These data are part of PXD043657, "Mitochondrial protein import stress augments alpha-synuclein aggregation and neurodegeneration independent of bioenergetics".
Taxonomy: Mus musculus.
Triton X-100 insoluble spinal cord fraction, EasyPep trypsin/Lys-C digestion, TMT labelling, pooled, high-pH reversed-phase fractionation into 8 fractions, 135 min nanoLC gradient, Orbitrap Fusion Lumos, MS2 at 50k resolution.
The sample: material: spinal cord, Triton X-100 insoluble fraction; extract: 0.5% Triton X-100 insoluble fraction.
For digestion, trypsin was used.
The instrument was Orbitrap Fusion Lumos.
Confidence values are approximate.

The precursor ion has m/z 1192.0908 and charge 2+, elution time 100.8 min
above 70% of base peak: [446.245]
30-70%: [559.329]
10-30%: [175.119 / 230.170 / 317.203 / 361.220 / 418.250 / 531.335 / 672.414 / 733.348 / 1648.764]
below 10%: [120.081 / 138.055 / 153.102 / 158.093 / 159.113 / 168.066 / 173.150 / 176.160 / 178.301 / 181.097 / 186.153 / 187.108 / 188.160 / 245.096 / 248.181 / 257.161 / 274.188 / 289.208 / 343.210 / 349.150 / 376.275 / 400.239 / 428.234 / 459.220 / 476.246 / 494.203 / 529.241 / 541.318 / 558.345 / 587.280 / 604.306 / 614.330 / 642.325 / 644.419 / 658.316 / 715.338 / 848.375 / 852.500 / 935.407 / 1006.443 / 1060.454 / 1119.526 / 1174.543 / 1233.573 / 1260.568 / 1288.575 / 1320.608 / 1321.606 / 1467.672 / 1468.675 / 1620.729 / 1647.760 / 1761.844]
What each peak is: 175.119 (y1), 274.188 (y2), 361.220 (y3), 476.246 (y4), 604.306 (y5), 733.348 (y6), 848.375 (y7), 935.407 (y8), 1006.443 (y9), 1119.526 (y10), 1233.573 (y11), 1320.608 (y12), 1467.672 (y13), 317.203 (b1), 446.245 (b2), 559.329 (b3), 672.414 (b4), 158.093 (y1-17), 257.161 (y2-17), 343.210 (y3-18), 459.220 (y4-17), 587.280 (y5-17), 715.338 (y6-18), 1647.760 (y15-64), 428.234 (b2-18), 541.318 (b3-18), 852.500 (b6-64), 1761.844 (b14-18), 289.208 (a1), 418.250 (a2), 531.335 (a3), 644.419 (a4), 159.113 (int(SV-28)), 187.108 (int(SV)), 245.096 (int(PM[+15.9949])), 349.150 (int(FSN)), 120.081 (imm. F), 230.170 (cleaved tag), 1321.606 (y12 iso1), 1468.675 (y13 iso1), 1648.764 (y15-64 iso1)
Candidates:
#1 [+229.1629]-SEIIPM[+15.9949]FSNLASDEQDSVR (99%)
Modifications: a TMT 6/10/11-plex tag on the N-terminus and oxidation on M6 | Elemental formula: C98[13C]4H164N25[15N]O37S | Monoisotopic mass: 2382.1576 Da | Mass error: +4.0 ppm | Matched intensity: 89% | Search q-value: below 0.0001 | Taxon: Mus musculus | Measured neutral mass: 2382.167 Da | Order not shown by the fragments: P5-M6